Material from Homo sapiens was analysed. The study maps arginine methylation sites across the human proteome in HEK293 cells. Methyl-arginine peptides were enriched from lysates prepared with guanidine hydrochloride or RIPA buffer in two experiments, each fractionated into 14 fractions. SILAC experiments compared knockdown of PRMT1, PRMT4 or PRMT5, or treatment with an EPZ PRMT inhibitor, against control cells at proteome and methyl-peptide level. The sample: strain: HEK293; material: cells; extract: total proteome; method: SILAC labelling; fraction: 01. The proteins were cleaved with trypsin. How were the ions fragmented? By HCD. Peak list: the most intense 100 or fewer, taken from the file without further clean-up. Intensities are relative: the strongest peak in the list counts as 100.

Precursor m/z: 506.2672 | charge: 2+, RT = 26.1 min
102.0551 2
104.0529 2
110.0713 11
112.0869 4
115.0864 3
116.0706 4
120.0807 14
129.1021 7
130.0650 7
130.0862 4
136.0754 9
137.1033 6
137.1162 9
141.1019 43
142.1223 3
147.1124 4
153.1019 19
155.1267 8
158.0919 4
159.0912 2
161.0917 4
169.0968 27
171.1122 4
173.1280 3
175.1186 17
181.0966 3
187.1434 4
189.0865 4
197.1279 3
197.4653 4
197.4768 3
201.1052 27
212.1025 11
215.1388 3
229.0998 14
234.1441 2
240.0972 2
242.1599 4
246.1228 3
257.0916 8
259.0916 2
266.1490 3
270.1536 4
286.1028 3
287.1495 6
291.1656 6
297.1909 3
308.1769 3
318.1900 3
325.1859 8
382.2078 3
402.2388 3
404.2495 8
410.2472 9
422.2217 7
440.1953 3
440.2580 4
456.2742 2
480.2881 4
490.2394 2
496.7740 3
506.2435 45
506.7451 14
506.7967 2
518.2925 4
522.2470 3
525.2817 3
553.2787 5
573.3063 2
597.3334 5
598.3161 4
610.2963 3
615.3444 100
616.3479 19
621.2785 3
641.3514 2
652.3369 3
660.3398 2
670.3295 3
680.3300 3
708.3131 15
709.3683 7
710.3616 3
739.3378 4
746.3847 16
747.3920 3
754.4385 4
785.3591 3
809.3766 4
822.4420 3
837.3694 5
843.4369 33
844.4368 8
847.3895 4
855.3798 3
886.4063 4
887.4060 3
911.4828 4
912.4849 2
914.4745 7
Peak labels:
104.0529 imm M
129.1021 y1-H2O
130.0862 y1-NH3
141.1019 a2
147.1124 y1
169.0968 b2
171.1122 internal-IG
201.1052 internal-PM-CO
212.1025 internal-PN
229.0998 internal-PM
234.1441 y2
266.1490 b3
291.1656 y3
308.1769 y6²⁺
325.1859 internal-PNI
382.2078 internal-PNIG
404.2495 y4
422.2217 y8²⁺
440.1953 internal-PMPN
518.2925 y5
553.2787 internal-PMPNI
597.3334 y6-H2O
598.3161 y6-NH3
610.2963 internal-PMPNIG
615.3444 y6
616.3479 y6 13C
746.3847 y7
747.3920 y7 13C
843.4369 y8
844.4368 y8 13C
914.4745 y9
Match: PAPMPNIGSK
Confidence: 0.99
Could also be: nothing close
Calculated mass: 1010.5219 Da
Mass error: -2.0 ppm
Explained intensity: 52%
Observed mass: 1010.520 Da
Stretches of unproven order: none